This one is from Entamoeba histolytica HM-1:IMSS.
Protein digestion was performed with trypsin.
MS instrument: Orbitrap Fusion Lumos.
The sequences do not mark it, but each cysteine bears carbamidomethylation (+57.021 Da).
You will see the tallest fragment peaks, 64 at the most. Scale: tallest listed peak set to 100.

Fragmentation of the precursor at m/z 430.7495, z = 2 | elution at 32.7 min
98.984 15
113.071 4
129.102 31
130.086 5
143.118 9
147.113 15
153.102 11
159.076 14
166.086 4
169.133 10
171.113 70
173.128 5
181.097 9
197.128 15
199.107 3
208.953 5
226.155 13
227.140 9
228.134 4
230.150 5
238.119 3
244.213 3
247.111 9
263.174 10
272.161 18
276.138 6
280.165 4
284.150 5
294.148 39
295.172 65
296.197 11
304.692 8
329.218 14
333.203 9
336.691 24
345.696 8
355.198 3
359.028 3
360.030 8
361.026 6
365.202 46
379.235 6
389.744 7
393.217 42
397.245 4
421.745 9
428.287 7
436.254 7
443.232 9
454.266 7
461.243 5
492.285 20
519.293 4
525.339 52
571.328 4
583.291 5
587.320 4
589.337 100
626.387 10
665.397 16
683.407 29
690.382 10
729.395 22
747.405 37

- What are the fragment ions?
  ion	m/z
y5	589.337
b2	171.113
y5++	295.172
y5-CH4SO	525.339
y7-H2O++	365.202
y3	393.217
y2	294.148
y7	747.405
y1-H2O	129.102
y7-CH4SO	683.407
y6-H2O++	336.691
y7-H2O	729.395
y4	492.285
b3	272.161
y1	147.113
internal-PV	197.128
internal-GT	159.076
y3-CH4SO	329.218
b2-H2O	153.102
internal-PVV	296.197
y6-CH4SO	626.387
y5-CH4SO++	263.174
y6	690.382
internal-PV-CO	169.133
internal-TP-H2O	181.097
prec-H2O++	421.745
a2	143.118
internal-VM(ox)	247.111
internal-PVVM(ox)	443.232
y6++	345.696
y4-CH4SO	428.287
y2-H2O	276.138
y2-CH4SO	230.150
y1-NH3	130.086
internal-TPVV	397.245
internal-GTPV	355.198
internal-TP	199.107

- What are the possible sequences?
  IGTPVVM(ox)K, very high, 99%